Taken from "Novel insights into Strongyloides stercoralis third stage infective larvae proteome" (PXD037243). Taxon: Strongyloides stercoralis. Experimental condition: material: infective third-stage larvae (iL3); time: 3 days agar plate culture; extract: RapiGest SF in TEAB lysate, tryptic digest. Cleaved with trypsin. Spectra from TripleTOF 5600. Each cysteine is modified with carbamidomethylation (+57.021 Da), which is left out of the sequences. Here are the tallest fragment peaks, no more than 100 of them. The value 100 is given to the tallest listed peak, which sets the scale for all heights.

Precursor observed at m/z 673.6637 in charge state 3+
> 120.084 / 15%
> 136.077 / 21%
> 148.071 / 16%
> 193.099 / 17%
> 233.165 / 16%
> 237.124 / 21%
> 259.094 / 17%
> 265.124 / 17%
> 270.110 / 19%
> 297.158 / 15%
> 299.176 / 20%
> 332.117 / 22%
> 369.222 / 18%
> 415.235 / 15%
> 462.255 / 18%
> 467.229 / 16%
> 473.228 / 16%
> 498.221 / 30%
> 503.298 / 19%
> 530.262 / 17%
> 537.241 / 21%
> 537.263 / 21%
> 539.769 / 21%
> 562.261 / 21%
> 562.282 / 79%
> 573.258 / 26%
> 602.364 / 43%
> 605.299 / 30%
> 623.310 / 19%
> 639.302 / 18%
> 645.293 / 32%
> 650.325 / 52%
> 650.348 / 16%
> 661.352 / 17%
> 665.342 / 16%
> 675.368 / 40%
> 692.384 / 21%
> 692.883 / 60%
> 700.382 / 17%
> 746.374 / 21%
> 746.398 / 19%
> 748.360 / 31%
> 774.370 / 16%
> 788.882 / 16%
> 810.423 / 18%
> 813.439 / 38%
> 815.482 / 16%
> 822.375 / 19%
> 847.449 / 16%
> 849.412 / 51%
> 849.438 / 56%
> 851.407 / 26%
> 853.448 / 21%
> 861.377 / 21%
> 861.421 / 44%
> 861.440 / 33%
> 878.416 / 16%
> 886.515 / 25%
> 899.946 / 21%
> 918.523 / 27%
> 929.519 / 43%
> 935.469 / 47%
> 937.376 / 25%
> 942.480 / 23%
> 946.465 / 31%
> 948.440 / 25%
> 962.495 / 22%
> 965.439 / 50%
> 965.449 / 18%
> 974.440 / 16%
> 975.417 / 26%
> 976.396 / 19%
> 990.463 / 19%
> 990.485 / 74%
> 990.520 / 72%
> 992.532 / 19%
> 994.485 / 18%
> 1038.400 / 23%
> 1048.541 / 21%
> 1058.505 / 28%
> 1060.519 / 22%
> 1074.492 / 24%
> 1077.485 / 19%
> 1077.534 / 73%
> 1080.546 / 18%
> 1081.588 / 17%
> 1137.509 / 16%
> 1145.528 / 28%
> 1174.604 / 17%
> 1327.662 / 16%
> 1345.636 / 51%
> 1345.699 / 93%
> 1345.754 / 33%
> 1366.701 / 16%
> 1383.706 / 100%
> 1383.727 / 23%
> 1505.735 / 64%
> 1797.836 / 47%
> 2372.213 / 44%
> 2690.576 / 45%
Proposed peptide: LLEESQIESEDAINCLR, 0.90
Modifications: only the fixed ones; Theoretical neutral mass: 2017.9626 Da; Precursor error: +3.3 ppm; Share of listed intensity explained: 10%; Bond coverage: 7 of 16; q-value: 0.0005
Marked peaks:
  562.282 y4
  675.368 y5
  746.398 y6
  813.439 b7
  861.421 y7
  942.480 b8
  990.463 y8
  1077.485 y9